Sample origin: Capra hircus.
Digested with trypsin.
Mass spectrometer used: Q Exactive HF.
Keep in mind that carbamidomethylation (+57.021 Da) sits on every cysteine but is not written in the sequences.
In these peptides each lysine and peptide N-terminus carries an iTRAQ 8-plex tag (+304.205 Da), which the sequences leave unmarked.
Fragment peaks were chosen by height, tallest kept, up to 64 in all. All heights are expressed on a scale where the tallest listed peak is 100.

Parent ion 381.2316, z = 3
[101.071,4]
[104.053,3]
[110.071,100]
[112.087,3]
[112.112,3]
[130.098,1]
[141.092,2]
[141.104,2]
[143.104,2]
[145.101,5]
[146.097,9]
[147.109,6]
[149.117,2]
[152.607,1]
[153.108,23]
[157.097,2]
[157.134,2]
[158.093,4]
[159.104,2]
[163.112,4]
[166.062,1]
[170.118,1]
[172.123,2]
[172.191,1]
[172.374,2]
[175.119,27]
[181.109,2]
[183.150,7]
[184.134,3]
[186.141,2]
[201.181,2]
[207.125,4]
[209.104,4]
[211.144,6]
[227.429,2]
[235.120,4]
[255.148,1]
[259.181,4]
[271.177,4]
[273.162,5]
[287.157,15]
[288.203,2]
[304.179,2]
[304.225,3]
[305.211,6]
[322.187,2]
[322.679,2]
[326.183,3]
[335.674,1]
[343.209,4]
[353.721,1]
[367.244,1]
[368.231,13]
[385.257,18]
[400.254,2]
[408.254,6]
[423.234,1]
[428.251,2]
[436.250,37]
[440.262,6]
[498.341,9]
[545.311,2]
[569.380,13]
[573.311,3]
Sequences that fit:
- MHAIPLR (0.99)
PTMs: only the fixed ones | Error: -1.3 ppm | Matched intensity: 69% | Bond coverage: 6 of 6 | Observed mass: 1140.673 Da | Order not shown by the fragments: none
Peak labels:
mz,ion
175.119,y1
288.203,y2
385.257,y3
498.341,y4
569.380,y5
353.721,y6²⁺
436.250,b1
573.311,b2
287.157,b2²⁺
322.679,b3²⁺
158.093,y1-NH3
271.177,y2-NH3
367.244,y3-H2O
368.231,y3-NH3
408.254,a1
545.311,a2
181.109,internal HA-CO
183.150,internal IP-CO
209.104,internal HA
211.144,internal IP
322.187,internal HAI
104.053,Imm-M
110.071,Imm-H
112.087,Imm-R-NH3
305.211,intact tag